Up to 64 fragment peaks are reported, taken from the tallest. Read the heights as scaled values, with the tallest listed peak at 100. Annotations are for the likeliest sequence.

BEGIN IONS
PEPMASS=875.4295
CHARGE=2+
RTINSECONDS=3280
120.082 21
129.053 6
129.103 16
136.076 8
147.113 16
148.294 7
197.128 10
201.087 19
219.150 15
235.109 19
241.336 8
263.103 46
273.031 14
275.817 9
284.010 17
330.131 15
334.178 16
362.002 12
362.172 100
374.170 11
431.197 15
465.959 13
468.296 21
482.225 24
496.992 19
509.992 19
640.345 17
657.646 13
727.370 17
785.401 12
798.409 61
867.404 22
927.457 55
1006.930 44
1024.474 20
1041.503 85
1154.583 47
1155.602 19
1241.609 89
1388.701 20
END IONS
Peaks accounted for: 120.082 is imm(F), 129.103 is y1-H2O, 147.113 is y1, 201.087 is int EA, 235.109 is a2, 263.103 is b2, 334.178 is a3, 362.172 is b3, 468.296 is y4, 640.345 is y6, 727.370 is y7, 798.409 is y8, 927.457 is y9, 1024.474 is y10-NH3, 1041.503 is y10, 1154.583 is y11, 1241.609 is y12, 1388.701 is y13
Peptide candidates:
1. FDVFSLNEASGDHALK 0.99
PTMs: none | Chemical formula: C78H116N20O26 | Bond coverage: 11 of 15 | Observed mass: 1748.844 Da

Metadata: The sample was taken from Homo sapiens. These are HCD spectra.